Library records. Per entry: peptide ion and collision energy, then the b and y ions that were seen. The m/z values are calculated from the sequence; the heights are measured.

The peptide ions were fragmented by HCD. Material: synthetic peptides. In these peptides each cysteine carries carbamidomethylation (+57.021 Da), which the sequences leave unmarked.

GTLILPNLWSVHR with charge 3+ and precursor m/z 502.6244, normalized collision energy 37
    159.0764 14 = b2
    175.1190 36 = y1
    249.6428 1 = y4++
    272.1605 10 = b3
    312.1779 19 = y2
    342.6824 3 = y5++
    385.2445 6 = b4
    399.2245 2 = y6++
    411.2463 15 = y3
    456.2459 6 = y7++
    498.2783 98 = y4
    504.7723 66 = y8++
    561.3143 12 = y9++
    684.3576 100 = y5
    797.4417 50 = y6
    911.4846 49 = y7
    1008.5374 65 = y8
    1121.6215 6 = y9

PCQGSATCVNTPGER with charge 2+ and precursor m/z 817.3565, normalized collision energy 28
    175.1190 14 = y1
    258.0907 100 = b2
    386.1493 63 = b3
    443.1707 25 = b4
    458.2358 98 = y4
    559.2834 39 = y5
    673.3264 40 = y6
    768.8301 27 = y14++
    772.3948 23 = y7
    932.4254 45 = y8
    1033.4731 54 = y9
    1104.5103 43 = y10
    1191.5422 22 = y11
    1248.5637 83 = y12
    1376.6223 95 = y13

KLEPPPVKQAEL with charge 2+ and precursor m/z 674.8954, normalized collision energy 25
    132.1019 2 = y1
    242.1863 10 = b2
    261.1445 2 = y2
    332.1816 3 = y3
    371.2289 77 = b3
    441.2582 4 = y8++
    460.2402 5 = y4
    468.2816 4 = b4
    489.7846 20 = y9++
    509.3082 7 = b9++
    544.8268 14 = b10++
    554.3058 4 = y10++
    565.3344 5 = b5
    588.3351 7 = y5
    609.3481 41 = b11++
    761.4556 11 = b7
    784.4564 8 = y7
    881.5091 15 = y8
    889.5505 10 = b8
    978.5618 100 = y9
    1017.6091 3 = b9
    1088.6462 5 = b10
    1107.6045 11 = y10
    1220.6885 7 = y11

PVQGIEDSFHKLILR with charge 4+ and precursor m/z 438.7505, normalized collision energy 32
    175.1190 22 = y1
    197.1284 15 = b2
    288.2030 17 = y2
    309.5360 1 = y7+++
    321.7367 4 = y5++
    325.1870 33 = b3
    338.5467 5 = y8+++
    376.8890 5 = y9+++
    382.2085 100 = b4
    390.2661 55 = y6++
    401.2871 23 = y3
    457.5979 1 = y11+++
    463.8004 17 = y7++
    495.2926 17 = b5
    507.3164 46 = y8++
    514.3712 45 = y4
    519.2912 1 = y13+++
    564.8298 83 = y9++
    624.3351 2 = b6
    629.3511 72 = y10++
    642.4661 50 = y5
    685.8932 1 = y11++
    714.4039 4 = y12++
    739.3621 2 = b7
    779.5250 21 = y6
    926.5934 2 = y7
    1013.6255 2 = y8

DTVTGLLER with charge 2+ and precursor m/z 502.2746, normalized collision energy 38
    175.1190 21 = y1
    217.0819 21 = b2
    265.6685 1 = y4++
    304.1616 5 = y2
    316.1503 1 = b3
    344.7030 1 = y6++
    417.1980 1 = b4
    417.2456 11 = y3
    530.3297 8 = y4
    587.3511 53 = y5
    688.3988 100 = y6
    787.4672 29 = y7

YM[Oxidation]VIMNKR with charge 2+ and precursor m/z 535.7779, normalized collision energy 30
    175.1190 52 = y1
    303.2139 5 = y2
    311.1060 38 = b2
    331.1943 7 = y5++
    380.7285 5 = y6++
    410.1744 12 = b3
    417.2568 14 = y3
    454.2462 38 = y7++
    523.2585 4 = b4
    548.2973 35 = y4
    661.3814 59 = y5
    760.4498 100 = y6
    907.4852 12 = y7

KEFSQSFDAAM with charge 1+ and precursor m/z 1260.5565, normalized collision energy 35
    258.1448 27 = b2
    405.2133 53 = b3
    620.3038 58 = b5
    707.3359 55 = b6
    769.3185 9 = y7
    854.4043 58 = b7
    969.4312 100 = b8
    1040.4684 45 = b9
    1111.5055 44 = b10

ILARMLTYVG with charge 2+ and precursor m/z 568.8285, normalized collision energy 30
    175.1077 34 = y2
    227.1754 23 = b2
    698.4382 10 = b6
    799.4858 43 = b7
    910.4815 17 = y8
    962.5492 100 = b8
    1023.5656 10 = y9

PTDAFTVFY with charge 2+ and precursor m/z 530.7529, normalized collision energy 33
    182.0812 100 = y1
    314.1347 20 = b3
    329.1496 50 = y2
    385.1718 24 = b4
    532.2402 25 = b5
    633.2878 20 = b6
    732.3563 10 = b7

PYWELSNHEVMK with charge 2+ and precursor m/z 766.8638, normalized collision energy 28
    147.1128 32 = y1
    261.1234 100 = b2
    278.1533 37 = y2
    377.2217 21 = y3
    447.2027 34 = b3
    506.2643 21 = y4
    576.2453 58 = b4
    578.7565 27 = b9++
    628.2908 41 = b10++
    636.8057 71 = y10++
    643.3232 11 = y5
    689.3293 20 = b5
    693.8110 6 = b11++
    718.3373 46 = y11++
    757.3661 38 = y6
    844.3982 83 = y7
    957.4822 82 = y8
    1027.4633 6 = b8
    1086.5248 72 = y9
    1156.5059 24 = b9
    1255.5742 32 = b10
    1272.6041 93 = y10
    1386.6147 15 = b11